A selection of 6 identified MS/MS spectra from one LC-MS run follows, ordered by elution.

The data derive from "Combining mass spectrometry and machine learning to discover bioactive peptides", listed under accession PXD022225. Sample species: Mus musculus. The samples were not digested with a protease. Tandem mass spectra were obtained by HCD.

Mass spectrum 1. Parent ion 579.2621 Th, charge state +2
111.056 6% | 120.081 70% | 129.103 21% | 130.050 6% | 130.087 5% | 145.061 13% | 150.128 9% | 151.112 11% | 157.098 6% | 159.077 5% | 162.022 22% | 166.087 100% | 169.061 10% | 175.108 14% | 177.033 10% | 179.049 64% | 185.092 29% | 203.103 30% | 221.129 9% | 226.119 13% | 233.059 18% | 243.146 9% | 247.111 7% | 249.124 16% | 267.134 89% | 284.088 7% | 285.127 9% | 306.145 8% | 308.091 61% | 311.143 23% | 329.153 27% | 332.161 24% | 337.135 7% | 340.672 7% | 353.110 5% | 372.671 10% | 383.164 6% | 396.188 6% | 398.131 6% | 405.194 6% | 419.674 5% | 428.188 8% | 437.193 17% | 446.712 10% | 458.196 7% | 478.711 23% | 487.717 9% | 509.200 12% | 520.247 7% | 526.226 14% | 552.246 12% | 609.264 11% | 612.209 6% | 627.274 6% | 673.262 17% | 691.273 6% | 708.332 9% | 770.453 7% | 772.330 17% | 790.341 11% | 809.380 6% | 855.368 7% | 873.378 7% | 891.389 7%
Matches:
- EGDNKM(ox)VTTF - 0.90
Formula: C48H76N12O19S | Calculated monoisotopic mass: 1156.5070 Da | Mass error: +2.3 ppm
Peak annotations:
111.056 6% (unassigned) | 120.081 70% (imm. F) | 129.103 21% (unassigned) | 130.050 6% (unassigned) | 130.087 5% (unassigned) | 145.061 13% (unassigned) | 150.128 9% (unassigned) | 151.112 11% (unassigned) | 157.098 6% (unassigned) | 159.077 5% (a2) | 162.022 22% (unassigned) | 166.087 100% (y1) | 169.061 10% (b2-H2O) | 175.108 14% (unassigned) | 177.033 10% (unassigned) | 179.049 64% (unassigned) | 185.092 29% (unassigned) | 203.103 30% (unassigned) | 221.129 9% (unassigned) | 226.119 13% (unassigned) | 233.059 18% (unassigned) | 243.146 9% (unassigned) | 247.111 7% (unassigned) | 249.124 16% (y2-H2O) | 267.134 89% (y2) | 284.088 7% (b3-H2O) | 285.127 9% (unassigned) | 306.145 8% (unassigned) | 308.091 61% (unassigned) | 311.143 23% (unassigned) | 329.153 27% (unassigned) | 332.161 24% (unassigned) | 337.135 7% (b6-H2O++) | 340.672 7% (unassigned) | 353.110 5% (unassigned) | 372.671 10% (unassigned) | 383.164 6% (unassigned) | 396.188 6% (unassigned) | 398.131 6% (b4-H2O) | 405.194 6% (unassigned) | 419.674 5% (unassigned) | 428.188 8% (unassigned) | 437.193 17% (b8-H2O++) | 446.712 10% (unassigned) | 458.196 7% (unassigned) | 478.711 23% (unassigned) | 487.717 9% (b9-H2O++) | 509.200 12% (unassigned) | 520.247 7% (unassigned) | 526.226 14% (b5-H2O) | 552.246 12% (unassigned) | 609.264 11% (unassigned) | 612.209 6% (unassigned) | 627.274 6% (b6-CH4SO) | 673.262 17% (b6-H2O) | 691.273 6% (b6) | 708.332 9% (unassigned) | 770.453 7% (unassigned) | 772.330 17% (b7-H2O) | 790.341 11% (b7) | 809.380 6% (unassigned) | 855.368 7% (unassigned) | 873.378 7% (b8-H2O) | 891.389 7% (b8)

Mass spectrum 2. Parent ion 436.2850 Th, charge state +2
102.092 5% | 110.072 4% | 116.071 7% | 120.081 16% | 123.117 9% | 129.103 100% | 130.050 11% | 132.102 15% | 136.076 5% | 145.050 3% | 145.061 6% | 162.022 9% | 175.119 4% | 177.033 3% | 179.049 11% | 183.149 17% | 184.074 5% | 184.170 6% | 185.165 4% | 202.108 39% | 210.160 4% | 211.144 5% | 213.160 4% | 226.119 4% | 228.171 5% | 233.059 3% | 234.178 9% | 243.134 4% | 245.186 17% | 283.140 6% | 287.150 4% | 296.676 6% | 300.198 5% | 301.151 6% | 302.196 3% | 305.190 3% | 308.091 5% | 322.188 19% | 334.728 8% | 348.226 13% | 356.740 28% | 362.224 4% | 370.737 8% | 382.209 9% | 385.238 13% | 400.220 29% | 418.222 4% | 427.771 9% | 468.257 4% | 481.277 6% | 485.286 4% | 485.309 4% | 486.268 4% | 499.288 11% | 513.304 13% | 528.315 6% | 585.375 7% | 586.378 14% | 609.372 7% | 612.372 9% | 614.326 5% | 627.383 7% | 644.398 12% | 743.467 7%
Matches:
- KVGDKVLL - 0.99
Formula: C40H74N10O11 | Calculated monoisotopic mass: 870.5539 Da | Mass error: +1.8 ppm
Peak annotations:
102.092 5% (unassigned) | 110.072 4% (unassigned) | 116.071 7% (unassigned) | 120.081 16% (unassigned) | 123.117 9% (unassigned) | 129.103 100% (unassigned) | 130.050 11% (unassigned) | 132.102 15% (y1) | 136.076 5% (unassigned) | 145.050 3% (unassigned) | 145.061 6% (unassigned) | 162.022 9% (unassigned) | 175.119 4% (unassigned) | 177.033 3% (unassigned) | 179.049 11% (unassigned) | 183.149 17% (unassigned) | 184.074 5% (unassigned) | 184.170 6% (unassigned) | 185.165 4% (unassigned) | 202.108 39% (unassigned) | 210.160 4% (b2-H2O) | 211.144 5% (b2-NH3) | 213.160 4% (unassigned) | 226.119 4% (unassigned) | 228.171 5% (b2) | 233.059 3% (unassigned) | 234.178 9% (unassigned) | 243.134 4% (unassigned) | 245.186 17% (y2) | 283.140 6% (unassigned) | 287.150 4% (unassigned) | 296.676 6% (unassigned) | 300.198 5% (unassigned) | 301.151 6% (GDK internal) | 302.196 3% (unassigned) | 305.190 3% (b6-H2O++) | 308.091 5% (unassigned) | 322.188 19% (unassigned) | 334.728 8% (unassigned) | 348.226 13% (unassigned) | 356.740 28% (unassigned) | 362.224 4% (b7-NH3++) | 370.737 8% (b7++) | 382.209 9% (b4-H2O) | 385.238 13% (unassigned) | 400.220 29% (b4) | 418.222 4% (unassigned) | 427.771 9% (prec-NH3++) | 468.257 4% (unassigned) | 481.277 6% (unassigned) | 485.286 4% (unassigned) | 485.309 4% (unassigned) | 486.268 4% (unassigned) | 499.288 11% (unassigned) | 513.304 13% (unassigned) | 528.315 6% (b5) | 585.375 7% (unassigned) | 586.378 14% (unassigned) | 609.372 7% (b6-H2O) | 612.372 9% (unassigned) | 614.326 5% (unassigned) | 627.383 7% (b6) | 644.398 12% (y6) | 743.467 7% (y7)

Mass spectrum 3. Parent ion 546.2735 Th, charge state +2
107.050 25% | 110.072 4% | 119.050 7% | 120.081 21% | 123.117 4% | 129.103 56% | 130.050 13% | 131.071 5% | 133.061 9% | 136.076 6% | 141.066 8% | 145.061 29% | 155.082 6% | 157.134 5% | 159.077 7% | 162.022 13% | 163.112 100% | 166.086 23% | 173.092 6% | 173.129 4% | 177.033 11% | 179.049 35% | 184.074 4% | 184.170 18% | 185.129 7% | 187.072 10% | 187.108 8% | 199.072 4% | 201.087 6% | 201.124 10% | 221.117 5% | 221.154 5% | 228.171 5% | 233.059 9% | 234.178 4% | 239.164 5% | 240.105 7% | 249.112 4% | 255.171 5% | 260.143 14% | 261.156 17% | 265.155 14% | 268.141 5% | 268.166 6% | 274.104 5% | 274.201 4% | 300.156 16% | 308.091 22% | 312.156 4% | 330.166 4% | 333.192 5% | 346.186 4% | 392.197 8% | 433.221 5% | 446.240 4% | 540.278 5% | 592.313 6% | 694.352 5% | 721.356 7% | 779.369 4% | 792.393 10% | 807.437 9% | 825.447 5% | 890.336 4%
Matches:
- ADLAESIMKN - 0.90
Formula: C45H78N12O17S | Calculated monoisotopic mass: 1090.5329 Da | Mass error: -0.4 ppm
Peak annotations:
107.050 25% (unassigned) | 110.072 4% (unassigned) | 119.050 7% (unassigned) | 120.081 21% (unassigned) | 123.117 4% (unassigned) | 129.103 56% (unassigned) | 130.050 13% (unassigned) | 131.071 5% (unassigned) | 133.061 9% (y1) | 136.076 6% (unassigned) | 141.066 8% (unassigned) | 145.061 29% (unassigned) | 155.082 6% (unassigned) | 157.134 5% (unassigned) | 159.077 7% (a2) | 162.022 13% (unassigned) | 163.112 100% (unassigned) | 166.086 23% (unassigned) | 173.092 6% (unassigned) | 173.129 4% (unassigned) | 177.033 11% (unassigned) | 179.049 35% (unassigned) | 184.074 4% (unassigned) | 184.170 18% (unassigned) | 185.129 7% (unassigned) | 187.072 10% (b2) | 187.108 8% (unassigned) | 199.072 4% (unassigned) | 201.087 6% (unassigned) | 201.124 10% (unassigned) | 221.117 5% (unassigned) | 221.154 5% (unassigned) | 228.171 5% (unassigned) | 233.059 9% (unassigned) | 234.178 4% (unassigned) | 239.164 5% (unassigned) | 240.105 7% (unassigned) | 249.112 4% (unassigned) | 255.171 5% (unassigned) | 260.143 14% (unassigned) | 261.156 17% (y2) | 265.155 14% (unassigned) | 268.141 5% (unassigned) | 268.166 6% (unassigned) | 274.104 5% (unassigned) | 274.201 4% (unassigned) | 300.156 16% (b3) | 308.091 22% (unassigned) | 312.156 4% (unassigned) | 330.166 4% (unassigned) | 333.192 5% (unassigned) | 346.186 4% (unassigned) | 392.197 8% (y3) | 433.221 5% (unassigned) | 446.240 4% (unassigned) | 540.278 5% (unassigned) | 592.313 6% (y5) | 694.352 5% (unassigned) | 721.356 7% (y6) | 779.369 4% (unassigned) | 792.393 10% (y7) | 807.437 9% (unassigned) | 825.447 5% (unassigned) | 890.336 4% (unassigned)

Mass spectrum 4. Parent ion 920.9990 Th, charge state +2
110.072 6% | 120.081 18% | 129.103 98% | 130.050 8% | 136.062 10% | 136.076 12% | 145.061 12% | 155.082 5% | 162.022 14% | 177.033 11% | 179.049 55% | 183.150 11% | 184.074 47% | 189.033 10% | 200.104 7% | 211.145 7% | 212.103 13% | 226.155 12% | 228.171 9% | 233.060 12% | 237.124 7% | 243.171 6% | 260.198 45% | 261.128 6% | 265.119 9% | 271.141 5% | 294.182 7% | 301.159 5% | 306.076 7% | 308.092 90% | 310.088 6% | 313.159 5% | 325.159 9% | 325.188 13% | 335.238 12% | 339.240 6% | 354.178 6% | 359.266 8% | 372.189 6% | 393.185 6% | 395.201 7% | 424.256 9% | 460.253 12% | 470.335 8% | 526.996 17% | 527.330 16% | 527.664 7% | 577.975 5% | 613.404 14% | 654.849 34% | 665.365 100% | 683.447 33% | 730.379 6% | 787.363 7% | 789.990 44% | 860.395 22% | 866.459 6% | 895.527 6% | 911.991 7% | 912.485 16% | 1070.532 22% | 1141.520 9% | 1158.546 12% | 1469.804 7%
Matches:
- QAATPKGYEPDPNIVKL - 0.90
Formula: C83H133N21O26 | Calculated monoisotopic mass: 1839.9731 Da | Mass error: +5.6 ppm
Peak annotations:
110.072 6% (unassigned) | 120.081 18% (unassigned) | 129.103 98% (unassigned) | 130.050 8% (unassigned) | 136.062 10% (unassigned) | 136.076 12% (imm. Y) | 145.061 12% (unassigned) | 155.082 5% (unassigned) | 162.022 14% (unassigned) | 177.033 11% (unassigned) | 179.049 55% (unassigned) | 183.150 11% (unassigned) | 184.074 47% (unassigned) | 189.033 10% (unassigned) | 200.104 7% (b2) | 211.145 7% (unassigned) | 212.103 13% (unassigned) | 226.155 12% (unassigned) | 228.171 9% (unassigned) | 233.060 12% (unassigned) | 237.124 7% (unassigned) | 243.171 6% (y2-NH3) | 260.198 45% (y2) | 261.128 6% (unassigned) | 265.119 9% (unassigned) | 271.141 5% (b3) | 294.182 7% (unassigned) | 301.159 5% (unassigned) | 306.076 7% (unassigned) | 308.092 90% (unassigned) | 310.088 6% (unassigned) | 313.159 5% (unassigned) | 325.159 9% (unassigned) | 325.188 13% (unassigned) | 335.238 12% (unassigned) | 339.240 6% (unassigned) | 354.178 6% (b4-H2O) | 359.266 8% (y3) | 372.189 6% (b4) | 393.185 6% (unassigned) | 395.201 7% (unassigned) | 424.256 9% (unassigned) | 460.253 12% (unassigned) | 470.335 8% (unassigned) | 526.996 17% (unassigned) | 527.330 16% (unassigned) | 527.664 7% (unassigned) | 577.975 5% (unassigned) | 613.404 14% (unassigned) | 654.849 34% (unassigned) | 665.365 100% (unassigned) | 683.447 33% (y6) | 730.379 6% (unassigned) | 787.363 7% (unassigned) | 789.990 44% (unassigned) | 860.395 22% (unassigned) | 866.459 6% (unassigned) | 895.527 6% (y8) | 911.991 7% (prec-H2O++) | 912.485 16% (prec-NH3++) | 1070.532 22% (unassigned) | 1141.520 9% (b11-NH3) | 1158.546 12% (b11) | 1469.804 7% (y13)

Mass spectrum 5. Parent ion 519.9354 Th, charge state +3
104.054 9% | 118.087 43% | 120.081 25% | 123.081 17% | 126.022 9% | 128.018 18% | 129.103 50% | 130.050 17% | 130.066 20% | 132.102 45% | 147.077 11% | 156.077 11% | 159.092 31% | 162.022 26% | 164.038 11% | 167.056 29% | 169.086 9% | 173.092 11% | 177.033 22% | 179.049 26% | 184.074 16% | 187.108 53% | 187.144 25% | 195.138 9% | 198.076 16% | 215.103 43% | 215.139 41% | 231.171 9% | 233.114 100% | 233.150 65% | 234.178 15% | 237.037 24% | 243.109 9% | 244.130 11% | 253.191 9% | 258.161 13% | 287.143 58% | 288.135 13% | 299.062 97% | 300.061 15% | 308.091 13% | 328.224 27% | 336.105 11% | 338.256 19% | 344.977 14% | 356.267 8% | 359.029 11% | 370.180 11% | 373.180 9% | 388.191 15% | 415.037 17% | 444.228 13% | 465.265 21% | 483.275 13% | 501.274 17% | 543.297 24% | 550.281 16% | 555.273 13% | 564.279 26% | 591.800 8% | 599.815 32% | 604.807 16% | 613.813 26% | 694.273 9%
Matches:
- KDGPGGKEATWVVDV - 0.90
Formula: C69H108N18O23 | Calculated monoisotopic mass: 1556.7835 Da | Mass error: +0.6 ppm
Peak annotations:
104.054 9% (unassigned) | 118.087 43% (y1) | 120.081 25% (unassigned) | 123.081 17% (unassigned) | 126.022 9% (unassigned) | 128.018 18% (unassigned) | 129.103 50% (unassigned) | 130.050 17% (unassigned) | 130.066 20% (unassigned) | 132.102 45% (unassigned) | 147.077 11% (unassigned) | 156.077 11% (unassigned) | 159.092 31% (imm. W) | 162.022 26% (unassigned) | 164.038 11% (unassigned) | 167.056 29% (unassigned) | 169.086 9% (unassigned) | 173.092 11% (unassigned) | 177.033 22% (unassigned) | 179.049 26% (unassigned) | 184.074 16% (unassigned) | 187.108 53% (unassigned) | 187.144 25% (unassigned) | 195.138 9% (unassigned) | 198.076 16% (unassigned) | 215.103 43% (y2-H2O) | 215.139 41% (unassigned) | 231.171 9% (unassigned) | 233.114 100% (y2) | 233.150 65% (unassigned) | 234.178 15% (unassigned) | 237.037 24% (unassigned) | 243.109 9% (unassigned) | 244.130 11% (b2) | 253.191 9% (unassigned) | 258.161 13% (unassigned) | 287.143 58% (unassigned) | 288.135 13% (unassigned) | 299.062 97% (unassigned) | 300.061 15% (unassigned) | 308.091 13% (unassigned) | 328.224 27% (unassigned) | 336.105 11% (unassigned) | 338.256 19% (unassigned) | 344.977 14% (unassigned) | 356.267 8% (unassigned) | 359.029 11% (unassigned) | 370.180 11% (unassigned) | 373.180 9% (unassigned) | 388.191 15% (unassigned) | 415.037 17% (unassigned) | 444.228 13% (unassigned) | 465.265 21% (unassigned) | 483.275 13% (unassigned) | 501.274 17% (unassigned) | 543.297 24% (unassigned) | 550.281 16% (unassigned) | 555.273 13% (b11-H2O++) | 564.279 26% (b11++) | 591.800 8% (unassigned) | 599.815 32% (unassigned) | 604.807 16% (b12-H2O++) | 613.813 26% (b12++) | 694.273 9% (unassigned)

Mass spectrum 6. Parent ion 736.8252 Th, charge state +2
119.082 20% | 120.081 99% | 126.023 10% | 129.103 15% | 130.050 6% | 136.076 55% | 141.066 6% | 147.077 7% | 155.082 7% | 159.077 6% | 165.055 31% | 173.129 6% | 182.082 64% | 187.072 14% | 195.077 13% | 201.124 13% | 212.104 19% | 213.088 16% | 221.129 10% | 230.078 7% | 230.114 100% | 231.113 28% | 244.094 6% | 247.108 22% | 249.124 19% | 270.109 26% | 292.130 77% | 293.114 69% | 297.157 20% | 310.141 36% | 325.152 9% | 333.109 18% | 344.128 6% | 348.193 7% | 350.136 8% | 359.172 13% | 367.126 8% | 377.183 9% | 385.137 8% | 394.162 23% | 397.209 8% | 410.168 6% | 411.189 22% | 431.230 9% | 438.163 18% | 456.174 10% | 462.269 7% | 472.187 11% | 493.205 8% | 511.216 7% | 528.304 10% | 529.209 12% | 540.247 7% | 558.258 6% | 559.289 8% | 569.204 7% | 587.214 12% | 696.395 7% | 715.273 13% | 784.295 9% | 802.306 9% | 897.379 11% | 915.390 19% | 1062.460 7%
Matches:
- ADGPDMQSLFTQY - 0.99
Formula: C64H93N15O23S | Calculated monoisotopic mass: 1471.6289 Da | Mass error: +4.7 ppm
Peak annotations:
119.082 20% (unassigned) | 120.081 99% (imm. F) | 126.023 10% (unassigned) | 129.103 15% (unassigned) | 130.050 6% (unassigned) | 136.076 55% (imm. Y) | 141.066 6% (unassigned) | 147.077 7% (unassigned) | 155.082 7% (GP internal) | 159.077 6% (a2) | 165.055 31% (unassigned) | 173.129 6% (SL-CO internal) | 182.082 64% (y1) | 187.072 14% (b2) | 195.077 13% (unassigned) | 201.124 13% (SL internal) | 212.104 19% (TQ-H2O internal) | 213.088 16% (PD internal) | 221.129 10% (FT-CO internal) | 230.078 7% (unassigned) | 230.114 100% (TQ internal) | 231.113 28% (FT-H2O internal) | 244.094 6% (b3) | 247.108 22% (unassigned) | 249.124 19% (FT internal) | 270.109 26% (DGP internal) | 292.130 77% (y2-H2O) | 293.114 69% (y2-NH3) | 297.157 20% (unassigned) | 310.141 36% (y2) | 325.152 9% (unassigned) | 333.109 18% (unassigned) | 344.128 6% (PDM internal) | 348.193 7% (SLF internal) | 350.136 8% (unassigned) | 359.172 13% (FTQ-H2O internal) | 367.126 8% (unassigned) | 377.183 9% (FTQ internal) | 385.137 8% (DGPD internal) | 394.162 23% (y3-NH3) | 397.209 8% (unassigned) | 410.168 6% (unassigned) | 411.189 22% (y3) | 431.230 9% (unassigned) | 438.163 18% (b5-H2O) | 456.174 10% (b5) | 462.269 7% (unassigned) | 472.187 11% (PDMQ internal) | 493.205 8% (unassigned) | 511.216 7% (unassigned) | 528.304 10% (unassigned) | 529.209 12% (unassigned) | 540.247 7% (y4-H2O) | 558.258 6% (y4) | 559.289 8% (unassigned) | 569.204 7% (b6-H2O) | 587.214 12% (b6) | 696.395 7% (unassigned) | 715.273 13% (b7) | 784.295 9% (b8-H2O) | 802.306 9% (b8) | 897.379 11% (b9-H2O) | 915.390 19% (b9) | 1062.460 7% (b10)